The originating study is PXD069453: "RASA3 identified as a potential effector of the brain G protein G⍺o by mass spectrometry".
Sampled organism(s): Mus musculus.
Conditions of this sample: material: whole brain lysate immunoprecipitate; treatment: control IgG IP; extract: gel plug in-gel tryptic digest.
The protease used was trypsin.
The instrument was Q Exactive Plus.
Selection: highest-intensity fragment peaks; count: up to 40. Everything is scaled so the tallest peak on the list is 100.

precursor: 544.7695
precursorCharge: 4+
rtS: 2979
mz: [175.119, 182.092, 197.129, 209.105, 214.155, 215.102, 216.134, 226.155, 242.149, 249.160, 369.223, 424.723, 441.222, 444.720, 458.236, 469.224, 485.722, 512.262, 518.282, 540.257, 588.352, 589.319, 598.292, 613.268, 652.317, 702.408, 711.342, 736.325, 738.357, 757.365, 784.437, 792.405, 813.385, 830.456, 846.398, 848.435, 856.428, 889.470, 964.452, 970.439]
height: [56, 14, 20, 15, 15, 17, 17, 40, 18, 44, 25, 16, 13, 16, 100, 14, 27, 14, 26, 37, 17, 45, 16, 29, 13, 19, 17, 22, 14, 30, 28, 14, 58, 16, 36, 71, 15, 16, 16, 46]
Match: SKPSFHAPEPKPHYDPADR
Estimated probability: 0.90
Alternatives: -
Mods: none; Matched intensity: 34%; Bond coverage: 7 of 18; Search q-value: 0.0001; Measured neutral mass: 2175.049 Da; Residues the ladder does not order: S1-K2, P3-A7, P8-E9, P10-K11, P12-H13, Y14-D15, P16-D18
Peak assignments: 175.119 = y(1)+; 216.134 = b(2)+; 458.236 = y(4)+; 485.722 = y(8)++; 540.257 = int(PSFHA); 598.292 = y(10)++; 711.342 = y(12)++; 736.325 = y(6)+; 738.357 = b(7)-NH3+; 964.452 = b(9)-NH3+; 970.439 = y(8)+